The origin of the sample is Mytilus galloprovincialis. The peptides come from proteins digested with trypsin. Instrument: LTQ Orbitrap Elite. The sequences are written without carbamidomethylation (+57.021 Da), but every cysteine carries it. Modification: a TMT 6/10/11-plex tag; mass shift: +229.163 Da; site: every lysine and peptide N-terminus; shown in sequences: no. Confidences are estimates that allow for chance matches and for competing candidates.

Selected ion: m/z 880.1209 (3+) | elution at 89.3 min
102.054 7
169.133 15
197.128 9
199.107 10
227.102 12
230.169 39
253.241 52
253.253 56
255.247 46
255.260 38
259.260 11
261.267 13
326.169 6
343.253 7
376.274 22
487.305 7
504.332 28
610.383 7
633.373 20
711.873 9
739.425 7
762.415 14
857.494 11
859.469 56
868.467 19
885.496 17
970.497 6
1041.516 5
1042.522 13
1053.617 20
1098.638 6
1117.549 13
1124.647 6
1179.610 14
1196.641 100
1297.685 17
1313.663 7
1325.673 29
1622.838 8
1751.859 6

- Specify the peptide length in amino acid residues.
  It has 18 residues.

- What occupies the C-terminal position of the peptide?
  It is lysine (K).

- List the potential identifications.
  IQREEPVDEPVEEPEEQK
Match confidence: high

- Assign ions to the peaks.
  376.274 y1
504.332 y2
633.373 y3
762.415 y4
859.469 y5
1117.549 y7
1313.663 y9
343.253 b1
885.496 b5
1196.641 b8
1325.673 b9
711.873 b10(2+)
487.305 y2-NH3
970.497 y6-H2O
610.383 b3-NH3
739.425 b4-NH3
868.467 b5-NH3
1179.610 b8-NH3
857.494 a5
1297.685 a9
169.133 int PV-CO
197.128 int PV
199.107 int EP-CO
227.102 int EP
326.169 int EPV
102.054 immonium E
230.169 cleaved tag

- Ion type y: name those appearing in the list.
  y1, y2, y3, y4, y5, y7 and y9.

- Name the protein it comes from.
  LEM domain-containing protein (MGAL_10B036253, A0A8B6C2F3), residues 186 to 203.